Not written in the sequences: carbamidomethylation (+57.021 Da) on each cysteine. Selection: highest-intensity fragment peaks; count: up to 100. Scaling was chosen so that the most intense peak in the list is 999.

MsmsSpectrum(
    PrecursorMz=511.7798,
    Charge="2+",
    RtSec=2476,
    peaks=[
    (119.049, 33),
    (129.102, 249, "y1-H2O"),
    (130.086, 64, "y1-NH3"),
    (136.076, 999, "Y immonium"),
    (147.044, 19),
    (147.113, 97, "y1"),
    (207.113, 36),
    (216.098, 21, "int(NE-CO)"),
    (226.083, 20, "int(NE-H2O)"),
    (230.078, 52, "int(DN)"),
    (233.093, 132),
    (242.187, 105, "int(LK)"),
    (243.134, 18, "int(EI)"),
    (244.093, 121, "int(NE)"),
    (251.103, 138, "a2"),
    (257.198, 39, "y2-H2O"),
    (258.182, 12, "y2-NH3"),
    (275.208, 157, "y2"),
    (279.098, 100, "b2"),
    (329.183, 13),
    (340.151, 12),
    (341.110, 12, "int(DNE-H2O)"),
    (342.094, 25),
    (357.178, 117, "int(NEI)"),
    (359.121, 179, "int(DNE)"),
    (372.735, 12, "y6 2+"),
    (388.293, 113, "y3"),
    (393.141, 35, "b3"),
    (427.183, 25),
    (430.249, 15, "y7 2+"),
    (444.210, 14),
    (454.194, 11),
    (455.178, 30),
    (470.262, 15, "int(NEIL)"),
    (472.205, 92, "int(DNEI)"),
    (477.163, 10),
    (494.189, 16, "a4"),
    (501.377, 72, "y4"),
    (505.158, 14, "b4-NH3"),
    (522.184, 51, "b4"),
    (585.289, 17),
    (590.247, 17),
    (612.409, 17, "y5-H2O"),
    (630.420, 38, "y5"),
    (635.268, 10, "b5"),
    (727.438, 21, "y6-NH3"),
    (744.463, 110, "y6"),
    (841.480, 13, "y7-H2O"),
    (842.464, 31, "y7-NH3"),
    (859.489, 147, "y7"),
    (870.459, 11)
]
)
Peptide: YDNEILKK, 0.99
Elemental formula: C46H75N11O15 | Precursor error: +0.6 ppm | Explained intensity: 89% | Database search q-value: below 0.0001 | Organism: Fusobacterium nucleatum | Stretches of unproven order: none

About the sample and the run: Sample from Fusobacterium nucleatum subsp. nucleatum ATCC 23726. The sample: strain: ATCC 23726; material: cells; genome: NZ_CP028109.1. enzyme=trypsin. Acquisition details: instrument Orbitrap Fusion, fragmentation HCD.